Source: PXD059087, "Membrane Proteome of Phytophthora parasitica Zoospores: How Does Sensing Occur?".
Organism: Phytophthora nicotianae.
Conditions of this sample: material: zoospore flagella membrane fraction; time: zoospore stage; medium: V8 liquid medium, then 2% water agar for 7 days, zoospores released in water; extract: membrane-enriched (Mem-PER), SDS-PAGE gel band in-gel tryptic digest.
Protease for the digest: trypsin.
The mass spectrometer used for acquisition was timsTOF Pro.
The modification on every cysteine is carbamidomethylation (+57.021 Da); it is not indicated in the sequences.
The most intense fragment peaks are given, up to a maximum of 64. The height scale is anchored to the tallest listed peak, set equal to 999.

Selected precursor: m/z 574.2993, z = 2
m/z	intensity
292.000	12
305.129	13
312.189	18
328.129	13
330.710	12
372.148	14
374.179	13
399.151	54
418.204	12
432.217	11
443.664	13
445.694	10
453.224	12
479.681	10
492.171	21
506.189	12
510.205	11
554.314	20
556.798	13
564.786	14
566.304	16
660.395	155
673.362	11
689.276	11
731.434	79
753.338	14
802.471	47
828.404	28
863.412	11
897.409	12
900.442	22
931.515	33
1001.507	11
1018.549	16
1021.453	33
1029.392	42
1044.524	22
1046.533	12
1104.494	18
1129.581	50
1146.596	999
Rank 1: ESEAAPITTTK
How sure: confident
Close rivals: -
Mods: none; Mass error: +6.3 ppm; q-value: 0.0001; Precursor neutral mass: 1146.584 Da; Order taken from the database: P6-T9, T10-K11
Ion assignments: {"660.395": "y6", "731.434": "y7", "802.471": "y8", "931.515": "y9", "1018.549": "y10", "900.442": "b9", "399.151": "b4-18"}